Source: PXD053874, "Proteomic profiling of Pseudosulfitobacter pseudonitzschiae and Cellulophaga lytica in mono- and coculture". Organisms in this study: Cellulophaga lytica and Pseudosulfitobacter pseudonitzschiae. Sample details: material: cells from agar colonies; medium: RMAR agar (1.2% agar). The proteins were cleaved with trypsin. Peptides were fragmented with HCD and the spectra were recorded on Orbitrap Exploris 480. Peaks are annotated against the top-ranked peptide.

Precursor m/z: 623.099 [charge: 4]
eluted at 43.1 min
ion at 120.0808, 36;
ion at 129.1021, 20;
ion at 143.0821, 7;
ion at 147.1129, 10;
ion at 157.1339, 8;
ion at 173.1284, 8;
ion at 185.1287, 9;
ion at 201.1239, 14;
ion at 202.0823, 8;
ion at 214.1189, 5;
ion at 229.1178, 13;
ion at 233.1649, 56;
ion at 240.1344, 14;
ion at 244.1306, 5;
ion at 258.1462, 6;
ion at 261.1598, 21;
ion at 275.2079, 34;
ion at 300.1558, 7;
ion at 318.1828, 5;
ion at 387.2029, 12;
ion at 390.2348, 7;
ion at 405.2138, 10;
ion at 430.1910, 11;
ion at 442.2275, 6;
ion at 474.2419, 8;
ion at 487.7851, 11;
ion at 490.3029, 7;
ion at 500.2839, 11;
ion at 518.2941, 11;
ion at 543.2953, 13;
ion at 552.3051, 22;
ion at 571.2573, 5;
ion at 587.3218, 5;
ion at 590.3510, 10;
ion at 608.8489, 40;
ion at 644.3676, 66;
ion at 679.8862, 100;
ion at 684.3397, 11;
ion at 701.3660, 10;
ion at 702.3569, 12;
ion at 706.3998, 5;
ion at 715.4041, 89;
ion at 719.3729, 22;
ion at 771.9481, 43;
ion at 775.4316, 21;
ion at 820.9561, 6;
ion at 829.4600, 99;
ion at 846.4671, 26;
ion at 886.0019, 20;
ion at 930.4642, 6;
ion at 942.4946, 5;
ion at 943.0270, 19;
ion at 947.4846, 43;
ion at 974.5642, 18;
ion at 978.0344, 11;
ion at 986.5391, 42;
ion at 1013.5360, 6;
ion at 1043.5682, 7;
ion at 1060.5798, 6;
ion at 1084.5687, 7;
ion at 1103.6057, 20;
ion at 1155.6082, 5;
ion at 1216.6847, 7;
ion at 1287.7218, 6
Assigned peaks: 120.0808: Imm-F; 129.1021: y1-H2O; 143.0821: int. AA; 147.1129: y1; 157.1339: int. LA-CO; 173.1284: int. SI-CO; 185.1287: int. LA; 201.1239: int. SI; 202.0823: int. SN; 214.1189: int. AAA; 229.1178: int. ID; 233.1649: a2; 240.1344: int. EK-H2O; 244.1306: int. DK; 258.1462: int. EK; 261.1598: b2; 275.2079: y2; 300.1558: int. DLA; 318.1828: b3; 387.2029: b4-H2O; 390.2348: y3; 405.2138: b4; 430.1910: int. SNID; 487.7851: y9 2+; 490.3029: a5; 500.2839: b5-H2O; 518.2941: b5; 552.3051: y10 2+; 587.3218: b6-H2O; 590.3510: y5; 608.8489: y11 2+; 644.3676: y12 2+; 679.8862: y13 2+; 701.3660: b7-H2O; 706.3998: y14-H2O 2+; 715.4041: y14 2+; 719.3729: b7; 771.9481: y15 2+; 775.4316: y7; 829.4600: y16 2+; 846.4671: y8; 886.0019: y17 2+; 930.4642: b9-NH3; 943.0270: y18 2+; 947.4846: b9; 974.5642: y9; 978.0344: y19-NH3 2+; 986.5391: y19 2+; 1103.6057: y10; 1216.6847: y11; 1287.7218: y12
Proposed peptide: LFGSISNIDLAAAIEKAGQSIDKK
Posterior probability: 0.99
Calculated mass: 2488.3537 Da
Share of listed intensity explained: 92%
Backbone bonds with an ion: 20 of 23
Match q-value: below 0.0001
Measured neutral mass: 2488.367 Da
Order not shown by the fragments: L1-F2, G18-Q19, S20-I21